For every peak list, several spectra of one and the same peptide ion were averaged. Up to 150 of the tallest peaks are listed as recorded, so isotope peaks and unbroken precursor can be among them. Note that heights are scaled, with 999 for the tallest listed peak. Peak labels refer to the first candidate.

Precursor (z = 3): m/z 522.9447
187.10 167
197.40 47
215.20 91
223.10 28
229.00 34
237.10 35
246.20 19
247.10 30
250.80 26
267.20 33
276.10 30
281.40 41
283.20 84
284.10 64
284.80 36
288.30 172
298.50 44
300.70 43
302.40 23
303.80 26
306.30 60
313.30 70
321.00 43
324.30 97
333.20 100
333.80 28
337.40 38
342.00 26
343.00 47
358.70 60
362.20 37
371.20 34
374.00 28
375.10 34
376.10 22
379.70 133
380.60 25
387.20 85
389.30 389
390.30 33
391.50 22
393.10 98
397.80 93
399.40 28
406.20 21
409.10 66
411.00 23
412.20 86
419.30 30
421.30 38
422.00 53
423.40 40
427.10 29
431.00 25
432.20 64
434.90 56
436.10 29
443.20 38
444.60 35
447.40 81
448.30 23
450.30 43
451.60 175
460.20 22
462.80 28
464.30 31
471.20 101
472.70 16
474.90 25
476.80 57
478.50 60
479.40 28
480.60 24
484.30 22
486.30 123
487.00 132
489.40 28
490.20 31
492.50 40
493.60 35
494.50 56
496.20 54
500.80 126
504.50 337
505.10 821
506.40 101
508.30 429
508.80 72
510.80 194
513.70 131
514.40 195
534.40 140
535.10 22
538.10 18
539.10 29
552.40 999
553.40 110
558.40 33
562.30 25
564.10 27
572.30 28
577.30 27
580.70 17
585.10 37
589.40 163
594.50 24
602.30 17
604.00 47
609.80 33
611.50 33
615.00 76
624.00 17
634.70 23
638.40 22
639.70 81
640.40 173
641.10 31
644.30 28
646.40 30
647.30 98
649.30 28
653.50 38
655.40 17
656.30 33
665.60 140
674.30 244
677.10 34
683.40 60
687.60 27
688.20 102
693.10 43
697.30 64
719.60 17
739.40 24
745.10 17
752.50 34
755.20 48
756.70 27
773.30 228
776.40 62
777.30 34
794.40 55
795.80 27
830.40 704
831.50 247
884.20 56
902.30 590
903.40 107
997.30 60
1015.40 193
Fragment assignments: 288.30 y2; 389.30 y3; 552.40 y4; 665.60 y5; 333.20 y5 2+; 794.40 y6; 397.80 y6 2+; 447.40 y7 2+; 432.20 b4; 674.30 b6; 773.30 b7; 387.20 b7 2+; 902.30 b8; 451.60 b8 2+; 1015.40 b9; 508.30 b9 2+; 640.40 b11 2+; 534.40 y4-H2O; 390.30 y3 isotope; 553.40 y4 isotope; 903.40 b8 isotope
Shortlist: {"ASIC(cam)EIVELYTLR": "99%"}
Explained intensity: 36%
Backbone bonds with an ion: 7 of 12
From protein: Importin-alpha re-exporter (kap109, O13671)
Species: Schizosaccharomyces pombe
Order not fixed by the main ion series: A1-C4, E5-I6, L12-R13

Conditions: Derived from Schizosaccharomyces pombe. Fragmentation technique: CID. Fragments were measured at unit resolution, so match them within 0.5 m/z.